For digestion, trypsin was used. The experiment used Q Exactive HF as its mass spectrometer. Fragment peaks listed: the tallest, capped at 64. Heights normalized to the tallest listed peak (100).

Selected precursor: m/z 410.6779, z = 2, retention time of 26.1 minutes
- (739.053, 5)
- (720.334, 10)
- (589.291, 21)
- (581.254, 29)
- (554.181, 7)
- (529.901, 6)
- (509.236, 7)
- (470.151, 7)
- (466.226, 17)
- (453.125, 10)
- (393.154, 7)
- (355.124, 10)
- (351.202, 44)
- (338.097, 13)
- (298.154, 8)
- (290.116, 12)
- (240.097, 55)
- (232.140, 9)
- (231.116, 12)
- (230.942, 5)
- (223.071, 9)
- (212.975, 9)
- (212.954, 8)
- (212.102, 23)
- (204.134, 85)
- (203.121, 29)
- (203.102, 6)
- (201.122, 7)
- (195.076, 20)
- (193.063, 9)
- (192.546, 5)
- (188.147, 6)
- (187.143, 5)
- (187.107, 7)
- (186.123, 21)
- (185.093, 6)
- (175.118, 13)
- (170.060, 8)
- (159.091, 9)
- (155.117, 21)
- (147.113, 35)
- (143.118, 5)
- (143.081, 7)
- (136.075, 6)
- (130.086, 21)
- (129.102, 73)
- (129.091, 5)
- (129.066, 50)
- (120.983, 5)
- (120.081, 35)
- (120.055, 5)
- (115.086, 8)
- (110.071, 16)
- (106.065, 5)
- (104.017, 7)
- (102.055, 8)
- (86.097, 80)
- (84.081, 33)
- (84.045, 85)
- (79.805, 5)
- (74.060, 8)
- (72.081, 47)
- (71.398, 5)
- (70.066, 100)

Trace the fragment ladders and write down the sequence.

The precursor at m/z 410.6779 with charge 2+ has a neutral mass of 819.341 Da.

y series read C-terminus first; origin at water plus a proton (19.018):
y1 147.113: +128.095 = K
y2 204.134: +57.021 = G
y3 351.202: +147.068 = F
y4 466.226: +115.024 = D
y5 581.254: +115.028 = D
Difference between MH+ and the last y ion: 239.09 = an unassigned stretch

The b-ion series, read from the N-terminus, with a start of 1.007 (one proton):
b(n) 240.097: +239.090 = an unassigned stretch
b(n) 355.124: +115.027 = D
b(n) 470.151: +115.027 = D
From the last b ion to the whole peptide (MH+ - H2O): 332.19 = an unassigned stretch

Putting the steps together: <239.090>DDFGK. This is not a full sequence.

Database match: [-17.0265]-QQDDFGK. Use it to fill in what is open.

239.090: [-17.0265]-QQ, 239.091 by calculation
The peptide's calculated mass is 819.340 Da.

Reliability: confident
Assigned peaks: 84.045 is a1, 204.134 is y2, 129.102 is y1-H2O, 240.097 is b2, 351.202 is y3, 120.081 is F immonium, 147.113 is y1, 84.081 is K-NH3 immonium, 581.254 is y5, 212.102 is a2, 186.123 is y2-H2O, 130.086 is y1-NH3, 466.226 is y4, 338.097 is b3-NH3, 453.125 is b4-NH3, 355.124 is b3, 223.071 is b2-NH3, 187.107 is y2-NH3, 470.151 is b4